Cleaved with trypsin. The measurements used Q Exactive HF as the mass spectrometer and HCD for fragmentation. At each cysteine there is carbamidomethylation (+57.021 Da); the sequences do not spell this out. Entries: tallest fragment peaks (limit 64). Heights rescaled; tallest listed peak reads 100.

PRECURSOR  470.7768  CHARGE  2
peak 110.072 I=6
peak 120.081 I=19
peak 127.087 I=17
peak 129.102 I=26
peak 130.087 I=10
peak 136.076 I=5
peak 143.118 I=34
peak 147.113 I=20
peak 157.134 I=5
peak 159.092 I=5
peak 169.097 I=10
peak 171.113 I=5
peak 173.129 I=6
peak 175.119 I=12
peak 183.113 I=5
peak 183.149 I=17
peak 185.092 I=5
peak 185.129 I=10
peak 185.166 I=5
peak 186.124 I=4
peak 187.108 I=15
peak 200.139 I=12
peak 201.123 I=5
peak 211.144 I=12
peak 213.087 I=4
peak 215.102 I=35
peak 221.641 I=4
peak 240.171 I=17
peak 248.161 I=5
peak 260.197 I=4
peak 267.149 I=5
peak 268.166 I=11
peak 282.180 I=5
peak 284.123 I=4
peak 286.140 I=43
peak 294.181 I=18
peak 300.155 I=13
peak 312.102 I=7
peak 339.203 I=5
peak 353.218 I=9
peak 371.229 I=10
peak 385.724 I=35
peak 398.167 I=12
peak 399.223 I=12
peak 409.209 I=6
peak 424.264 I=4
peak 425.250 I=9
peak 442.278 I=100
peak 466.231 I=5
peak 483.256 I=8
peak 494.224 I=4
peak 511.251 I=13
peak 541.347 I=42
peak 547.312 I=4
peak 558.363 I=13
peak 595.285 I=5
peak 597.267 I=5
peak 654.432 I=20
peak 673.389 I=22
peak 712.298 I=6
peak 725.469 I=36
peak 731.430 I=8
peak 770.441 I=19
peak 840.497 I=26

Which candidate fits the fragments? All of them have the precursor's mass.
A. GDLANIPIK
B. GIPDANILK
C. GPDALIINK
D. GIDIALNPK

B, sequence GIPDANILK. b and y ions matched to peaks: 3 for A, 8 for B, 1 for C and 6 for D.

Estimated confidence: confident
Labelled peaks: 147.113 = y1+; 260.197 = y2+; 558.363 = y5+; 673.389 = y6+; 770.441 = y7+; 385.724 = y7++; 171.113 = b2+; 268.166 = b3+; 129.102 = y1-H2O+; 130.087 = y1-NH3+; 143.118 = a2+; 240.171 = a3+; 284.123 = int PDA; 398.167 = int PDAN; 511.251 = int PDANI